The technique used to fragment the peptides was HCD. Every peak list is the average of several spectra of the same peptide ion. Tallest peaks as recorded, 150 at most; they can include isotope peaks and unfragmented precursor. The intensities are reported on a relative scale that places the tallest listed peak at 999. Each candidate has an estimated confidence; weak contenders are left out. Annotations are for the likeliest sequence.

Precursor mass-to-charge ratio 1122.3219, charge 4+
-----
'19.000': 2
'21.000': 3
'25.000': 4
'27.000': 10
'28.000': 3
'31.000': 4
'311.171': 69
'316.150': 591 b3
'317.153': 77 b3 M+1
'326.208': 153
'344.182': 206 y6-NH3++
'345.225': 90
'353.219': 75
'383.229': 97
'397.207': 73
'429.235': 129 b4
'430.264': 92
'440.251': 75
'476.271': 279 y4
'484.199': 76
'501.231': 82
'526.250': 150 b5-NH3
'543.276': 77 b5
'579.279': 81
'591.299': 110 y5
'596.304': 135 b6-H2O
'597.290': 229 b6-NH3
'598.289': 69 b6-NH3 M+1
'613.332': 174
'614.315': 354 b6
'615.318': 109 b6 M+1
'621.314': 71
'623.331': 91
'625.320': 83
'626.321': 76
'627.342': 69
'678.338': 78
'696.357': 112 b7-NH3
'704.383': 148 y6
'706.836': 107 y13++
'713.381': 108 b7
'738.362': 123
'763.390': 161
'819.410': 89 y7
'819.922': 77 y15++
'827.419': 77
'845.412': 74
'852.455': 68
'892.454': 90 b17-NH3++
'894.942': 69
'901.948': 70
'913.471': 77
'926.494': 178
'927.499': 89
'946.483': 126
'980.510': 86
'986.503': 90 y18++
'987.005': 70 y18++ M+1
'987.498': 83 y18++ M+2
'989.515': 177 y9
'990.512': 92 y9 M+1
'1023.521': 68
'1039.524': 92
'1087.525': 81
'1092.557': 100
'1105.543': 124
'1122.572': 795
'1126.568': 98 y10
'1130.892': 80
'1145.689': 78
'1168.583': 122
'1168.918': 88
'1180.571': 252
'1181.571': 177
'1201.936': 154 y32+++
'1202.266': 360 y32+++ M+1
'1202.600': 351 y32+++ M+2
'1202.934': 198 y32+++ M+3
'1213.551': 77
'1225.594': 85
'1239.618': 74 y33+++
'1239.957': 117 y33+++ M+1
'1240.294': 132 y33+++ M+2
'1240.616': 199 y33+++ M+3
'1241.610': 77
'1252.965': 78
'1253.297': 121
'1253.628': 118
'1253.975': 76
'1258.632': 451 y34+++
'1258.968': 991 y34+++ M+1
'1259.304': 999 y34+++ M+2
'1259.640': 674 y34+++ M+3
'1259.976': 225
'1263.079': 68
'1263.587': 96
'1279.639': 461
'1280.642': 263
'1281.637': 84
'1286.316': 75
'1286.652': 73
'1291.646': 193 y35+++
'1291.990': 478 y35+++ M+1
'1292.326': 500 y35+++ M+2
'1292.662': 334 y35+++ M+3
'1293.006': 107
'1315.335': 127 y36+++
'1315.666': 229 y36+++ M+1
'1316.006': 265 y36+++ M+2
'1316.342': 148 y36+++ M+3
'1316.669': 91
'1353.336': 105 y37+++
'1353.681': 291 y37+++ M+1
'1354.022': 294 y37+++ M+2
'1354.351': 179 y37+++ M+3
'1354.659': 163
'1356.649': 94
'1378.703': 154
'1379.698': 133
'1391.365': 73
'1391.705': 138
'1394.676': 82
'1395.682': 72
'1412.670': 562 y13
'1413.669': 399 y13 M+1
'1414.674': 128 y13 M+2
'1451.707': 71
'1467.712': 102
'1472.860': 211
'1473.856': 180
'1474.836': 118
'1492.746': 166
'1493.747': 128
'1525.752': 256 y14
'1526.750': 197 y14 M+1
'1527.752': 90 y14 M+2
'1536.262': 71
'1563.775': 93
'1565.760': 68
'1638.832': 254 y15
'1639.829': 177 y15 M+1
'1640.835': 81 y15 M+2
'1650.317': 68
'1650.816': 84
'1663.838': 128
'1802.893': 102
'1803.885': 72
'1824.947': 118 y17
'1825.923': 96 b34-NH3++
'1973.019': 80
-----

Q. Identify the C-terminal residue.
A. Lysine, symbol K.

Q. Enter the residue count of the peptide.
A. The peptide is 41 residues long.

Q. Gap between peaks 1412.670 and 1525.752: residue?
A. Measured gap 113.082 versus residue mass 113.084: a match to leucine or isoleucine (L/I).

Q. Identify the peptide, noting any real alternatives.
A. SDILNAVGITLDETTTRENVMQLFSVLLGDNHGLDIDTLDK
Reliability: secure, 99%

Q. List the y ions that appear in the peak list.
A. y4, y5, y6, y7, y9, y10, y13, y14, y15, y17, y18, y32, y33, y34, y35, y36 and y37.

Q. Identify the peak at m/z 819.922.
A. m/z 819.922 is identified as y15++, representing the last 15 residues (LLGDNHGLDIDTLDK), charge 2+.

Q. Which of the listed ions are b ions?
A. b3, b4, b5, b6 and b7.